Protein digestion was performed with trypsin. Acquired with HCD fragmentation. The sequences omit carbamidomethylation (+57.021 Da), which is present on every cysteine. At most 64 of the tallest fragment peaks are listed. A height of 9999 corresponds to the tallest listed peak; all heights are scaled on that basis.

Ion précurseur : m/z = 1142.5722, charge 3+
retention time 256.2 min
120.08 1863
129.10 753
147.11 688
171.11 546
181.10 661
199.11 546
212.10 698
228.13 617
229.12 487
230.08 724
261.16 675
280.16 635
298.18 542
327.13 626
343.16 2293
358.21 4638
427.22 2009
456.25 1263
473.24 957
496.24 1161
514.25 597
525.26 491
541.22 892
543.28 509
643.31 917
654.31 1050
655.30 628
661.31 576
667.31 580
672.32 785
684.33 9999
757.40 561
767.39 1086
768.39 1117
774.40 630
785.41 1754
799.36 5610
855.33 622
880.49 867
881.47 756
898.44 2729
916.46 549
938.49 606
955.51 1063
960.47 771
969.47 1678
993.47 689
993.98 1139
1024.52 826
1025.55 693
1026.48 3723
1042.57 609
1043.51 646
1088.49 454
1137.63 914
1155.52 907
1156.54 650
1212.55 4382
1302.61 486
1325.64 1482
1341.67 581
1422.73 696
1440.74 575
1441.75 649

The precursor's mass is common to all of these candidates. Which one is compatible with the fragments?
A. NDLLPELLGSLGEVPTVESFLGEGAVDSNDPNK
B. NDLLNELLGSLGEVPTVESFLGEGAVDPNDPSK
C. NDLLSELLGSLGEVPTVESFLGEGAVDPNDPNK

C fits best.

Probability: 99%
Annotated peaks: 147.11: y1 +K | 261.16: y2 +N | 358.21: y3 +P | 473.24: y4 +D | 684.33: y6 +PN | 799.36: y7 +D | 898.44: y8 +V | 969.47: y9 +A | 1026.48: y10 +G | 1155.52: y11 +E | 1212.55: y12 +G | 1325.64: y13 +L | 993.47: y19++ | 230.08: b2 +ND | 343.16: b3 +L | 456.25: b4 +L | 543.28: b5 +S | 672.32: b6 +E | 785.41: b7 +L | 955.51: b9 +LG | 1341.67: b13 | 1440.74: b14 +V | 129.10: y1-H2O | 667.31: y6-NH3 | 525.26: b5-H2O | 654.31: b6-H2O | 655.30: b6-NH3 | 767.39: b7-H2O | 768.39: b7-NH3 | 881.47: b8-NH3 | 938.49: b9-NH3 | 1024.52: b10-H2O | 1137.63: b11-H2O | 1422.73: b14-H2O | 171.11: int(LG) | 181.10: int(PT-H2O) | 199.11: int(PT) | 212.10: int(PN) | 228.13: int(GAV) | 229.12: int(DL) | 280.16: int(VPT-H2O) | 298.18: int(VPT) | 327.13: int(DPN) | 427.22: int(EVPT) | 514.25: int(PTVES) | 120.08: imm. F | 1441.75: b14 isotope